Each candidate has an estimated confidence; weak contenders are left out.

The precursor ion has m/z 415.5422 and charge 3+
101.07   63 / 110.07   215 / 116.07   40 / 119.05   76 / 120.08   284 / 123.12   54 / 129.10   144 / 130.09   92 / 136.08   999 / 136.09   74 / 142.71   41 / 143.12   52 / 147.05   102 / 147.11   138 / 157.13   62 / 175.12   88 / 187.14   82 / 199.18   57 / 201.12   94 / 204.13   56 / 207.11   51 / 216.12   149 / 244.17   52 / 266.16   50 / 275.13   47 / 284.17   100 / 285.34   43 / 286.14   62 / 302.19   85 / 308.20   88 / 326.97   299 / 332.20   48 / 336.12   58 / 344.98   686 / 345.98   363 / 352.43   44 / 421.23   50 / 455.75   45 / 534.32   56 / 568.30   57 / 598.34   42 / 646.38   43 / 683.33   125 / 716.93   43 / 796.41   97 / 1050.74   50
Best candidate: YGDLLDFHHK 99%
Mods: none; Elemental formula: C58H81N15O16; Cleavages seen: 7 of 9; From protein: Presequence protease, mitochondrial (CYM1, P32898); Location: 224-233; Species: Saccharomyces cerevisiae; Observed mass: 1243.605 Da
Peak assignments: 147.11 y_1, 284.17 y_2, 421.23 y_3, 568.30 y_4, 683.33 y_5, 796.41 y_6, 336.12 b_3, 129.10 y_1-H2O, 130.09 y_1-NH3, 266.16 y_2-H2O, 286.14 internal GDL, 110.07 Imm-H, 120.08 Imm-F, 136.08 Imm-Y

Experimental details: The sample is from Saccharomyces cerevisiae. Recorded for this sample: material: mitochondria; genotype: wild type; method: Orbitrap Exploris 480, DDA positive mode. enzyme=trypsin. For these spectra the fragmentation method was HCD.